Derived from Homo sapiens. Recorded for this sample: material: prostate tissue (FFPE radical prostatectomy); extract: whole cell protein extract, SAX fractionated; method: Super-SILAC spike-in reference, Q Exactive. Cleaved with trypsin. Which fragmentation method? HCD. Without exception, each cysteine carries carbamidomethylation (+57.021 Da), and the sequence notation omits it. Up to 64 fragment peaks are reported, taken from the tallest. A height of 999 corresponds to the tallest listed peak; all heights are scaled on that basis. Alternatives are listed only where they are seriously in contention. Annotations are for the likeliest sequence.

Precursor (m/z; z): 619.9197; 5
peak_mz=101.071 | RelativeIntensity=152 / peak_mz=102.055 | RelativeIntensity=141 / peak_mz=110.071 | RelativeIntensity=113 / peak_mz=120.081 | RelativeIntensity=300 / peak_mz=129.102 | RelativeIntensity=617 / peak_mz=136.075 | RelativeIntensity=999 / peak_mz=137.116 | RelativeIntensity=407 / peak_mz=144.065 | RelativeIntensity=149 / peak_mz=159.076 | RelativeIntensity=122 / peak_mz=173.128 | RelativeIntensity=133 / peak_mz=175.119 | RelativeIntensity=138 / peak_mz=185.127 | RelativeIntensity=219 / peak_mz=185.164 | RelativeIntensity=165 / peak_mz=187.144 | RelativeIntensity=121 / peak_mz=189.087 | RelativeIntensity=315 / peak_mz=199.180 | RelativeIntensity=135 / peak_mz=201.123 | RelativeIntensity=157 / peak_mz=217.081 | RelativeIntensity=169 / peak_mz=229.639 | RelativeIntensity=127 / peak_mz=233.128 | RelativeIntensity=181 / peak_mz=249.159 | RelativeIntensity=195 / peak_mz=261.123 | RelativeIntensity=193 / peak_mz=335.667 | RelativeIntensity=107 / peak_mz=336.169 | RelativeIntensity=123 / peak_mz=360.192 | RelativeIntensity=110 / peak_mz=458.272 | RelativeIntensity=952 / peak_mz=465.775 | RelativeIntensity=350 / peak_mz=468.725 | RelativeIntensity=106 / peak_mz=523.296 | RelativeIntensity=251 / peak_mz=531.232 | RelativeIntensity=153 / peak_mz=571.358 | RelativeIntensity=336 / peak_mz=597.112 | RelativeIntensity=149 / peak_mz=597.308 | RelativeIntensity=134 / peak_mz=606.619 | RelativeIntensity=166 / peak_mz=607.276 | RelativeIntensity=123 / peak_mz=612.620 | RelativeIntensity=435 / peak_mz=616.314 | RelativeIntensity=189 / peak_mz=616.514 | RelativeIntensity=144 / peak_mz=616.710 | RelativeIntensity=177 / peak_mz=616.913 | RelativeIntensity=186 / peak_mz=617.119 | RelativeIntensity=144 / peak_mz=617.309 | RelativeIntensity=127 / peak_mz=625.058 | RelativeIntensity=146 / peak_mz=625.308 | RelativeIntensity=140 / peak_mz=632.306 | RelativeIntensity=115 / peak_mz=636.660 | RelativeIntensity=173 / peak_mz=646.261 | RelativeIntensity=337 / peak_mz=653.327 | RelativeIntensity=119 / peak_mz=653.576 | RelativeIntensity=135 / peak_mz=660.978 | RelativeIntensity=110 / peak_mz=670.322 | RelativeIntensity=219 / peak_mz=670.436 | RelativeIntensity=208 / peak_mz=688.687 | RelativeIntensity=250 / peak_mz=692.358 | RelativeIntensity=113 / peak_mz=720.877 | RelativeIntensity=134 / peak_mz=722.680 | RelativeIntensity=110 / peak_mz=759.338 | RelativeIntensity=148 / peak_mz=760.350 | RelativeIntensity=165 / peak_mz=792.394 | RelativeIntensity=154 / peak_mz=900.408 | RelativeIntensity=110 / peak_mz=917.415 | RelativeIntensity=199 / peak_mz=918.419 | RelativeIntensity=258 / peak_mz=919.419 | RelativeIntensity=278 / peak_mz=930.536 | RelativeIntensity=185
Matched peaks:
y1: 175.12
y4: 458.27
y4^2+: 229.64
y5: 571.36
y8: 930.54
y8^2+: 465.78
y17^3+: 636.66
y19^3+: 688.69
b2: 217.08
b8: 919.42
b18^3+: 660.98
b20^3+: 722.68
a2: 189.09
p-H2O^5+: 616.31
p-NH3^5+: 616.51
internal-PYV: 360.19
imm. Y: 136.08
p-NH3^5+ isotope: 616.71
p-NH3^5+ 2nd isotope: 616.91
p-NH3^5+ 3rd isotope: 617.12
Putative peptide: DTNSKKMNLGVGAYRDDN[+0.9840]GKPYVLPSVR [likely]; or DTNSKKMN[+0.9840]LGVGAYRDDNGKPYVLPSVR [unlikely]; or DTN[+0.9840]SKKMNLGVGAYRDDNGKPYVLPSVR [unlikely]; or DTNSKKMNLGVGAYRDDNGKPYVLPSVR with an M+1 precursor [unlikely]
Source protein: Aspartate aminotransferase, mitochondrial (GOT2, P00505); Species: Homo sapiens; Neutral mass: 3094.562 Da